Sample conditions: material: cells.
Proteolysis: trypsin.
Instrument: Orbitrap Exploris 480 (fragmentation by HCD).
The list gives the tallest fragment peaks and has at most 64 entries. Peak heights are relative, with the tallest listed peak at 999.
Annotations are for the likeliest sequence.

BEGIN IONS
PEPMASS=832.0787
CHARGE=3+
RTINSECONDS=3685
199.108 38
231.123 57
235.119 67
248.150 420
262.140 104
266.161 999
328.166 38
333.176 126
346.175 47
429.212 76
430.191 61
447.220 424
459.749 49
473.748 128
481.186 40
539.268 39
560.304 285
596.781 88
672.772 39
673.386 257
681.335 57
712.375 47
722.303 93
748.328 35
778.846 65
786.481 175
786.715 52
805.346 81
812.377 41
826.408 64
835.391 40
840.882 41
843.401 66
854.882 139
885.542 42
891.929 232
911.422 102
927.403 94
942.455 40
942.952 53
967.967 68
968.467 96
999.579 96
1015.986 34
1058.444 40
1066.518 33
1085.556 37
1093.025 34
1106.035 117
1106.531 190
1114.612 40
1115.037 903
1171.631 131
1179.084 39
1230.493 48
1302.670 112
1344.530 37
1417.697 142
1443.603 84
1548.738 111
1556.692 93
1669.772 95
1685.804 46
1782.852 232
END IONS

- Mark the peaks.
  - PT internal, 199.108
- PH internal, 235.119
- b2-H2O, 248.150
- y2, 262.140
- b2, 266.161
- PTF-H2O internal, 328.166
- y3, 333.176
- PTF internal, 346.175
- y4-H2O, 429.212
- y4-NH3, 430.191
- y4, 447.220
- b8++, 473.748
- PHMD internal, 481.186
- b9++, 539.268
- y5, 560.304
- b10++, 596.781
- y6, 673.386
- PTFTPH internal, 681.335
- b6, 712.375
- b13++, 748.328
- b14++, 805.346
- p-NH3+++, 826.408
- y15++, 843.401
- b15++, 854.882
- y8, 885.542
- y16++, 891.929
- b16++, 911.422
- y17++, 942.455
- y17++ isotope, 942.952
- b17++, 967.967
- b17++ isotope, 968.467
- y9, 999.579
- y18++, 1015.986
- y19++, 1066.518
- y20-H2O++, 1106.035
- y20-NH3++, 1106.531
- y10, 1114.612
- y20++, 1115.037
- y11, 1171.631
- y21++, 1179.084
- y12, 1302.670
- y13, 1417.697
- y14, 1548.738
- y15, 1685.804
- y16, 1782.852

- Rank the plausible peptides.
  HKPTFTPHMDMGDNVIIINADK
Chance of being right: 99%

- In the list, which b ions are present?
  b2, b6, b8, b9, b10, b13, b14, b15, b16 and b17.

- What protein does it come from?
  Large ribosomal subunit protein uL13 (rplM, A1B6A9), residues 40 to 61.

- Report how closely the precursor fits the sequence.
  We calculate m/z 832.0788, so the error is -0.1 ppm.